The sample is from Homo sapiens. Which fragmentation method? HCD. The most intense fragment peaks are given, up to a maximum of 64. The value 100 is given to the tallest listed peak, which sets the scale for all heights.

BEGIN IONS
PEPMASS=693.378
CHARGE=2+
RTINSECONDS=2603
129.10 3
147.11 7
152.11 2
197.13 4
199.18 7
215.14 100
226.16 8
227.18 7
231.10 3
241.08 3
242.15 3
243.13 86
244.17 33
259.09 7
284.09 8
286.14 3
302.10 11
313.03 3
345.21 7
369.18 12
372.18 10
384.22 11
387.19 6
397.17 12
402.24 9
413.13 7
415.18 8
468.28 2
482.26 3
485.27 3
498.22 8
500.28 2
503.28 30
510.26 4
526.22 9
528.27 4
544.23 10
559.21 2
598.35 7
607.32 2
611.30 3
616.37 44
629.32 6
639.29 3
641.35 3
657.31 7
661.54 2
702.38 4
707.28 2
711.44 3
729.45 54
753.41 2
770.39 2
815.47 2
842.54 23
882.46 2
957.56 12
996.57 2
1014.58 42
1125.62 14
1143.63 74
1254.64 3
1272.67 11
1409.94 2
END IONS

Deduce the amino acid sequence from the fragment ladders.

Precursor neutral mass is 1384.741 Da (m/z 693.378, charge state 2+).

Reading the y ions from the C-terminus, with water plus a proton (19.018) as the start:
y1 147.11: +128.09 = K
y2 244.17: +97.06 = P
y3 345.21: +101.04 = T
y4 402.24: +57.03 = G
y5 503.28: +101.04 = T
y6 616.37: +113.09 = L/I
y7 729.45: +113.08 = L/I
y8 842.54: +113.09 = L/I
y9 957.56: +115.02 = D
y10 1014.58: +57.02 = G
y11 1143.63: +129.05 = E
y12 1272.67: +129.04 = E
From the last y ion up to MH+: 113.08 = L/I

b ions in order from the N-terminus, measured from a proton (1.007):
b2 243.13: +242.12 = a gap that may be E + L/I, or K + N (this step gives no order)
b3 372.18: +129.05 = E
b5 544.23: +172.05 = a gap that may be D + G (this step gives no order)
b6 657.31: +113.08 = L/I
b7 770.39: +113.08 = L/I

Peptide matched to the spectrum: LEEGDIILTGTPK, computed mass 1384.745 Da. These steps cannot tell L from I.

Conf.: 99%
Assignments: a2 at 215.14 | b2 at 243.13 | y11 at 1143.63 | y7 at 729.45 | y6 at 616.37 | y10 at 1014.58 | y2 at 244.17 | y5 at 503.28 | y8 at 842.54 | y11-H2O at 1125.62 | y9 at 957.56 | y4-H2O at 384.22 | int(EGD) at 302.10 | y12 at 1272.67 | b3 at 372.18 | b5 at 544.23 | y4 at 402.24 | b5-H2O at 526.22 | int(EGDI) at 415.18 | y2-H2O at 226.16 | int(EGD-H2O) at 284.09 | int(II-CO) at 199.18 | b6 at 657.31 | y1 at 147.11 | int(II) at 227.18 | int(EE) at 259.09 | y6-H2O at 598.35 | y3 at 345.21 | a6 at 629.32 | y5-H2O at 485.27 | y7-H2O at 711.44 | int(EE-H2O) at 241.08 | b6-H2O at 639.29 | y1-H2O at 129.10 | int(GDI) at 286.14 | int(EE-CO) at 231.10 | y10-H2O at 996.57 | b7 at 770.39